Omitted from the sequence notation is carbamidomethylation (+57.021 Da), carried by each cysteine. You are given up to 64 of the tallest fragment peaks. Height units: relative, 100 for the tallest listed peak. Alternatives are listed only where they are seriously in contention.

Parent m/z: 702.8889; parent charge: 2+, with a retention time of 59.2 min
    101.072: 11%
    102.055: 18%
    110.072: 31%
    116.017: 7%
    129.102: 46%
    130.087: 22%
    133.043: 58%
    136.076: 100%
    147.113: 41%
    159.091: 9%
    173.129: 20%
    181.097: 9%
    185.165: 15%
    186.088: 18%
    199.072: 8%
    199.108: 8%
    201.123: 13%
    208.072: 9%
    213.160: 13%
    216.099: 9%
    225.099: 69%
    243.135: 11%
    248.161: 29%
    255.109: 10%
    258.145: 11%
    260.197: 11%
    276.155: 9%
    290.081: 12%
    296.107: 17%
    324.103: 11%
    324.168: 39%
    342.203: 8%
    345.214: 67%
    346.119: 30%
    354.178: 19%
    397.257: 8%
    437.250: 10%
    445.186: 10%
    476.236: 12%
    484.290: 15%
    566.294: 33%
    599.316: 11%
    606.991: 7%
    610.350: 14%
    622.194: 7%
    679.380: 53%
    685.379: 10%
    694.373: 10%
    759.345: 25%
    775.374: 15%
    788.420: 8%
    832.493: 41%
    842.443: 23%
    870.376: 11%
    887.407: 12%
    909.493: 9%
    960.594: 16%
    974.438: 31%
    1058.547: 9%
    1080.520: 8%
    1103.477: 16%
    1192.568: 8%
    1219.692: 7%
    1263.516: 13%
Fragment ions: 147.11 y1, 248.16 y2, 832.49 y8, 960.59 y9, 1219.69 y11, 610.35 y11(2+), 186.09 b2, 346.12 b3, 445.19 b4, 1058.55 b10, 129.10 y1-H2O, 130.09 y1-NH3, 694.37 prec-NH3(2+), 101.07 Q immonium, 133.04 C(cam) immonium
Interpretation: GQCVKPLFGAVTK (confident)
Mods: only the fixed ones; Chemical formula: C63H105N17O17S; Calculated monoisotopic mass: 1403.7595 Da; Precursor mass error: +2.7 ppm; Matched intensity: 29%; Bond coverage: 7 of 12; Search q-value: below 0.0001; Protein: Fibrillin-1 (Fbn1, Q61554); Protein positions: 670-682; Neutral mass: 1403.763 Da; Stretches of unproven order: G1-Q2, P6-A10
Probably mixed in: SHVLELYCESQCDSHLK, 3+, precursor 702.32. Ions: 225.10 b2, 260.20 y2, 324.17 b3, 397.26 y3, 437.25 b4, 484.29 y4, 566.29 b5, 599.32 y5, 679.38 b6, 759.35 y6, 842.44 b7, 887.41 y7, 974.44 y8, 1103.48 y9, 1263.52 y10

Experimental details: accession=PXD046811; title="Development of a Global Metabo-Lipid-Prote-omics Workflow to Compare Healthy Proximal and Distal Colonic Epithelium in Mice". The sample comes from Mus musculus. Protease used: trypsin. Mass spectrometer: Q Exactive HF-X. Fragmentation method: HCD.